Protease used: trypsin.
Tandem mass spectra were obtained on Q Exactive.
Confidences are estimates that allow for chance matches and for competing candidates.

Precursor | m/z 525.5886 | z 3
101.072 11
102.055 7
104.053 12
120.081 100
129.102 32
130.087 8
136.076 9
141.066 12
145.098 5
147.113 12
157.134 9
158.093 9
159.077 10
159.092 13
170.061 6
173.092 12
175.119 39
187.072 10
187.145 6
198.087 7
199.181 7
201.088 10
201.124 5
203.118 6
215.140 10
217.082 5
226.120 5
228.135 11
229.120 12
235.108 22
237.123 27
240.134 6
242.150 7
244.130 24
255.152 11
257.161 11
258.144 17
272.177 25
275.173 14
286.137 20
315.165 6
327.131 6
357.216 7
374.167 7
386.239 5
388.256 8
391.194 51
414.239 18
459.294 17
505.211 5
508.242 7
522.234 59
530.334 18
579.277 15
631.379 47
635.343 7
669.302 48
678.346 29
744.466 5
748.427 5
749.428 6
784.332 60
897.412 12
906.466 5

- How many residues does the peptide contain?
  It contains 13 residues.

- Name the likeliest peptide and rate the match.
  TYKDAVIDFMSER (confidence 99%)

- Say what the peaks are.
  - imm. E, 102.055
- imm. M, 104.053
- imm. F, 120.081
- imm. Y, 136.076
- y1-17, 158.093
- int(DA-28), 159.077
- y1, 175.119
- int(DA), 187.072
- int(ID-28), 201.124
- int(SE), 217.082
- int(ID), 229.120
- a2, 237.123
- int(KD), 244.130
- int(DAV), 286.137
- int(KDA), 315.165
- y3-17, 374.167
- y3, 391.194
- y4-17, 505.211
- b4, 508.242
- y4, 522.234
- b5, 579.277
- y5, 669.302
- b6, 678.346
- y6, 784.332
- y7, 897.412